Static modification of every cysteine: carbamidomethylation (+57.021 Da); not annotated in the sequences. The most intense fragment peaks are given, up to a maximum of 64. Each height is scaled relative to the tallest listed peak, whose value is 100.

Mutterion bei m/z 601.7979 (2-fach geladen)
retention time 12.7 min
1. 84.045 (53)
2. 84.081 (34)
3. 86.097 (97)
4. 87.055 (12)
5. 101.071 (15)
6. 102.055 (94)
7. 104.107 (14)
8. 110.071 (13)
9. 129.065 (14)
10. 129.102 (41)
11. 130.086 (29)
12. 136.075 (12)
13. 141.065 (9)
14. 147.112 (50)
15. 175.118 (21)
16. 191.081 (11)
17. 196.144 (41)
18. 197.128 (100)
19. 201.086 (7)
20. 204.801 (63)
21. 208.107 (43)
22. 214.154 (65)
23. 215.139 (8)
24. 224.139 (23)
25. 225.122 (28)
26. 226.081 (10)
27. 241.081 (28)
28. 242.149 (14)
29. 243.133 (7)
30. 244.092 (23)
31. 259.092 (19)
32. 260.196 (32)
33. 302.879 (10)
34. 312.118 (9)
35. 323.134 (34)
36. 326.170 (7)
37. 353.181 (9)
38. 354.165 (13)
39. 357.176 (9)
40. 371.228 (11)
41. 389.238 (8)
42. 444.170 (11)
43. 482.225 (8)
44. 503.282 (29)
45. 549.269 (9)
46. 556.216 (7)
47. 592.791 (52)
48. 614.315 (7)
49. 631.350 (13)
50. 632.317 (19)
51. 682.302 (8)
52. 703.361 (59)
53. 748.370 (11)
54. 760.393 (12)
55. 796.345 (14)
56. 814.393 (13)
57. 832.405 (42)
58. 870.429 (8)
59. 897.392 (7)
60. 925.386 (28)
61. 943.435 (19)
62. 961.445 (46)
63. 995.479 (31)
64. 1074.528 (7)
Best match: QLEEAENELK
Confidence: very strong
Modified residues: none | Precursor error: -1.2 ppm | Backbone bonds with an ion: 9 of 9 | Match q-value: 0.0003 | Taxon: Mus musculus | Precursor neutral mass: 1201.581 Da | Order taken from the database: none
Annotation: {"84.045": "imm E-18", "84.081": "imm K-17", "86.097": "imm L/I", "87.055": "imm N", "101.071": "a1", "102.055": "imm E", "129.102": "y1-18", "130.086": "y1-17", "147.112": "y1", "201.086": "int. EA", "214.154": "a2", "215.139": "int. LE-28", "224.139": "b2-18", "225.122": "b2-17", "226.081": "int. EN-18", "241.081": "int. EE-18", "242.149": "b2", "243.133": "int. LE", "244.092": "int. EN", "259.092": "int. EE", "260.196": "y2", "353.181": "b3-18", "354.165": "b3-17", "357.176": "int. NEL", "371.228": "y3-18", "389.238": "y3", "444.170": "int. EAEN", "482.225": "b4-18", "503.282": "y4", "592.791": "precursor-18^2+", "614.315": "y5-18", "632.317": "y5", "682.302": "b6-18", "703.361": "y6", "796.345": "b7-18", "814.393": "y7-18", "832.405": "y7", "925.386": "b8-18", "943.435": "y8-18", "961.445": "y8", "1074.528": "y9"}

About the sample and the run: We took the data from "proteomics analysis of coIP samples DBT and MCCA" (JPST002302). The sample was taken from Mus musculus. Sample details: treatment: anti-MCCA antibody pull-down. Peptides were produced with trypsin as the protease. Peptides were fragmented with HCD and the spectra were recorded on Q Exactive.